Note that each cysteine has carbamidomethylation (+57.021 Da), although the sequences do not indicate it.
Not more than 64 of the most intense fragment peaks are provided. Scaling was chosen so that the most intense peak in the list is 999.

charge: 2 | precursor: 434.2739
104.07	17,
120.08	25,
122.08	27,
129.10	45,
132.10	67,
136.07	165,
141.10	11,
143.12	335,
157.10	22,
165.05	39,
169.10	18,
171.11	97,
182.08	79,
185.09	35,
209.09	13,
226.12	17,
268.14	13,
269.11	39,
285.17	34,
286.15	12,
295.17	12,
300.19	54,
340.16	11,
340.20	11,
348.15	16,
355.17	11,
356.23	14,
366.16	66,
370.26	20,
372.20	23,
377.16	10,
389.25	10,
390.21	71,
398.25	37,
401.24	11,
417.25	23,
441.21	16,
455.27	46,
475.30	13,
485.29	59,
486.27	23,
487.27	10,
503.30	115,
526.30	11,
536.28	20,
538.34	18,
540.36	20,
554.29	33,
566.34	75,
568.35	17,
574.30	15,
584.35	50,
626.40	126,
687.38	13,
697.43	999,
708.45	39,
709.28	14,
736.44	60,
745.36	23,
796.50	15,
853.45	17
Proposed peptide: AVAGRIPAI (confidence 99%)
Modifications: none | Molecular formula: C39H70N12O10 | Precursor error: -0.6 ppm | Explained intensity: 59% | Order taken from the database: G4-R5, P7-A8
Ions assigned:
y7: 697.43
a2: 143.12
y6: 626.40
b2: 171.11
y1: 132.10
b8: 736.44
y3: 300.19
b5: 455.27
a8: 708.45
internal AGRI: 398.25
internal AGR: 285.17
a6: 540.36
internal PA: 169.10
b6: 568.35
y8: 796.50
internal PA-CO: 141.10

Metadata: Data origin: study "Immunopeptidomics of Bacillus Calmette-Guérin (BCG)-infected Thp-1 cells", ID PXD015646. The analysis was done without digesting the sample with a protease. Acquired on Orbitrap Fusion Lumos.